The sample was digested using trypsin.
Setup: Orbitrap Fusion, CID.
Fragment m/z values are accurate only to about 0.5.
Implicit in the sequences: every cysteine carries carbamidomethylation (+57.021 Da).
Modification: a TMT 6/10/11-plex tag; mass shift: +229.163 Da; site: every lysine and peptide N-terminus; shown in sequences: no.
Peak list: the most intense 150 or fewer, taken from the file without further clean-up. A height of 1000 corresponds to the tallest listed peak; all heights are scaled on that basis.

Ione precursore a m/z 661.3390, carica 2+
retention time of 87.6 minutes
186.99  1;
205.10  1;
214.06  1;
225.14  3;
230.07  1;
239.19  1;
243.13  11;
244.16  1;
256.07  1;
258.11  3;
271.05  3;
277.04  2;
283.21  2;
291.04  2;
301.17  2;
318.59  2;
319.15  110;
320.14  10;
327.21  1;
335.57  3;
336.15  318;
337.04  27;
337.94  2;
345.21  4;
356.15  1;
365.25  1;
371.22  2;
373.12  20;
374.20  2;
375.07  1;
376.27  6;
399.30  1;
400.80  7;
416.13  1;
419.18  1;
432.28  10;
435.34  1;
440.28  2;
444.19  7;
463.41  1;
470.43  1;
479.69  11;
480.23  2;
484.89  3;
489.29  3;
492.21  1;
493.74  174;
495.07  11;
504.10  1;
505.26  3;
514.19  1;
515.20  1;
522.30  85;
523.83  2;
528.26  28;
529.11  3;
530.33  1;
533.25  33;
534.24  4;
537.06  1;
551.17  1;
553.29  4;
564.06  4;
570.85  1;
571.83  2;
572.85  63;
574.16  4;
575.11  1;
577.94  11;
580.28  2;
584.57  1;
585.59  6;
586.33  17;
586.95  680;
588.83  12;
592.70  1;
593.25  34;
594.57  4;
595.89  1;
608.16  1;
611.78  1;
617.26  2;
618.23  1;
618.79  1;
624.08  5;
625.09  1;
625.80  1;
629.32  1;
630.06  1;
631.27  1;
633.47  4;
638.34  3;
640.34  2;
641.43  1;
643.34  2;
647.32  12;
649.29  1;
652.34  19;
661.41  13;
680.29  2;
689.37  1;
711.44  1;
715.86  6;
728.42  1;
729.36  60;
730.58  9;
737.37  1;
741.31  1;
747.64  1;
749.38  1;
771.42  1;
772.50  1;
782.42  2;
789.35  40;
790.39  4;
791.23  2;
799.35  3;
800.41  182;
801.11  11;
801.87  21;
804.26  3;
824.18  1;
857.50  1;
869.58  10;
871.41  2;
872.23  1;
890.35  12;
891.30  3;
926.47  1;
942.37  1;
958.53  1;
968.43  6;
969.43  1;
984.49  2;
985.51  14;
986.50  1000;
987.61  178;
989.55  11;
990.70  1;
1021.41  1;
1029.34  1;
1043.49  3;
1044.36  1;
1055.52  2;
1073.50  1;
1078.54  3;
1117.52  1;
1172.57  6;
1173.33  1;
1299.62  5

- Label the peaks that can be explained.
  319.15 (y2-NH3) | 336.15 (y2) | 522.30 (y3) | 533.25 (b3) | 534.24 (b3 iso1) | 593.25 (y4) | 729.36 (b5) | 789.35 (y6) | 790.39 (y6 iso1) | 800.41 (b6) | 986.50 (b7) | 987.61 (b7 iso1)

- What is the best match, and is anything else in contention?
  AMTPVAWWM
Match confidence: 99%